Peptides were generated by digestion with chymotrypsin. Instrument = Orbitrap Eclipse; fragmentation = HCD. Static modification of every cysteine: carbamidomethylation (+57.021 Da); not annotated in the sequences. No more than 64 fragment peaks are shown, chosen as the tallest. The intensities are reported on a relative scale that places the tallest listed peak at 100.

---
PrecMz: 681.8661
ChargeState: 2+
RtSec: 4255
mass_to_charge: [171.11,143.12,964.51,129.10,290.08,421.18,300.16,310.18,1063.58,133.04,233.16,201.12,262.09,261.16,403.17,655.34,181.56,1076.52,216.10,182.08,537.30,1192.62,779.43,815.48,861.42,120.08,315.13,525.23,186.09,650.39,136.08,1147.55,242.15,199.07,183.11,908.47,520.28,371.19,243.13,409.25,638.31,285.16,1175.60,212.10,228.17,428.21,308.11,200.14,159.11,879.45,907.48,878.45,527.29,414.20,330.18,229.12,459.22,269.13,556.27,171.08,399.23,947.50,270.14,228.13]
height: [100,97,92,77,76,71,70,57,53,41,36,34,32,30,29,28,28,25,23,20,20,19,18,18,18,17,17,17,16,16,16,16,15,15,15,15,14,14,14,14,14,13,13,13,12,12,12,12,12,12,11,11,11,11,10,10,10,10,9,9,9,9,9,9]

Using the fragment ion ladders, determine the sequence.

With m/z 681.8661 and charge 2+, the precursor has a neutral mass of 1361.718 Da.

Stepping through the y ions from the C-terminus, beginning from water plus a proton (19.018):
y1 182.08: +163.06 = Y
y2 310.18: +128.10 = K
y3 409.25: +99.07 = V
y4 537.30: +128.05 = Q
y5 650.39: +113.09 = L/I
y6 779.43: +129.04 = E
y8 964.51: +185.08 = a gap, perhaps A + N, or G + Q
y9 1063.58: +99.07 = V
y10 1192.62: +129.04 = E
From the end of the y ladder to the whole peptide (MH+): 170.10 = a gap, perhaps A + V, or G + L/I

Starting from a proton (1.007), the b series reads from the N-terminus:
b2 171.11: +170.10 = a gap, perhaps A + V, or G + L/I
b3 300.16: +129.05 = E
b4 399.23: +99.07 = V

What the steps support is (170.10 Da)EV(185.08 Da)ELQVKY; they leave the rest open. L is written for L/I.

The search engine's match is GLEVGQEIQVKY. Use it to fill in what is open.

The gap of 170.10 is GL, calculated 170.106.
The gap of 185.08 is GQ, calculated 185.080.
Peptide mass: 1361.719 Da (calculated).

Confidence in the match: very strong
Explained peaks: 136.08 immonium Y, 143.12 a2, 171.11 b2, 182.08 y1, 186.09 int GQ, 200.14 int QV-CO, 201.12 int EV-CO, 228.13 int QV, 228.17 int VK, 229.12 int EV, 242.15 int IQ, 243.13 int LE, 285.16 int VGQ, 300.16 b3, 310.18 y2, 315.13 int GQE, 371.19 int QEI, 399.23 b4, 409.25 y3, 414.20 int EVGQ, 428.21 int GQEI, 520.28 y4-NH3, 537.30 y4, 650.39 y5, 779.43 y6, 964.51 y8, 1063.58 y9, 1175.60 y10-NH3, 1192.62 y10